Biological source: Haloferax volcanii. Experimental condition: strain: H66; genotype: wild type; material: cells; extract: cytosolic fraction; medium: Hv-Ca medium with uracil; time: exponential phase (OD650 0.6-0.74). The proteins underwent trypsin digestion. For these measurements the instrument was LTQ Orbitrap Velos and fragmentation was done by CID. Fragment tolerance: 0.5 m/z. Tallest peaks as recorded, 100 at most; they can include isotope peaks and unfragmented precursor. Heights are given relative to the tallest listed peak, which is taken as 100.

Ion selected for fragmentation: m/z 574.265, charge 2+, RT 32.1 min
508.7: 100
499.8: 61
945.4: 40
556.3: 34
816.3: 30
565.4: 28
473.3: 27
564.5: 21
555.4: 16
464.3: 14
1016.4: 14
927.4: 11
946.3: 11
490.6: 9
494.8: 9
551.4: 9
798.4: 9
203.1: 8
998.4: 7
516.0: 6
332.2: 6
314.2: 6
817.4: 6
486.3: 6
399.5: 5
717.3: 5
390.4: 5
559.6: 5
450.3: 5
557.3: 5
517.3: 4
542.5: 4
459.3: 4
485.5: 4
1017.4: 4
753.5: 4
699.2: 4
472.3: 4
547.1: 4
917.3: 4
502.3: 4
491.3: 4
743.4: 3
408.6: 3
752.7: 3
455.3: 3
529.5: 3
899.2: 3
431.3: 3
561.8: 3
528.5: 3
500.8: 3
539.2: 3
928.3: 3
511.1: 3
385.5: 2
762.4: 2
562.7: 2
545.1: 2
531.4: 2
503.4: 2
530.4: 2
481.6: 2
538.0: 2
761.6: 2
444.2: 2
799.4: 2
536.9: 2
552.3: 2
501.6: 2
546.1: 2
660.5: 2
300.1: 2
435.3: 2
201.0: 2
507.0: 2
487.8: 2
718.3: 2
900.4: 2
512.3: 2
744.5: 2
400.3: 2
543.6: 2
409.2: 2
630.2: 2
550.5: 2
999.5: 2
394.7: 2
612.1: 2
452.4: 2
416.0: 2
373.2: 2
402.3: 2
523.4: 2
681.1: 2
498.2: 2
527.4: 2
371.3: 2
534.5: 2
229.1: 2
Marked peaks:
m/z 203.1: y2 +AL
m/z 332.2: y3 +E
m/z 431.3: y4 +V
m/z 630.2: b6
m/z 717.3: b7 +S
m/z 816.3: b8 +V
m/z 945.4: b9 +E
m/z 473.3: b9++
m/z 1016.4: b10 +A
m/z 508.7: b10++
m/z 314.2: y3-H2O
m/z 699.2: b7-H2O
m/z 798.4: b8-H2O
m/z 927.4: b9-H2O
m/z 464.3: b9-H2O++
m/z 998.4: b10-H2O
m/z 499.8: b10-H2O++
m/z 917.3: a9
m/z 565.4: precursor-H2O++
m/z 718.3: b7 13C
m/z 817.4: b8 13C
m/z 946.3: b9 13C
m/z 1017.4: b10 13C
Best match: ERDDGGSVEAL - 99%
Modified residues: none; Molecular formula: C45H74N14O21; Order taken from the database: E1-G6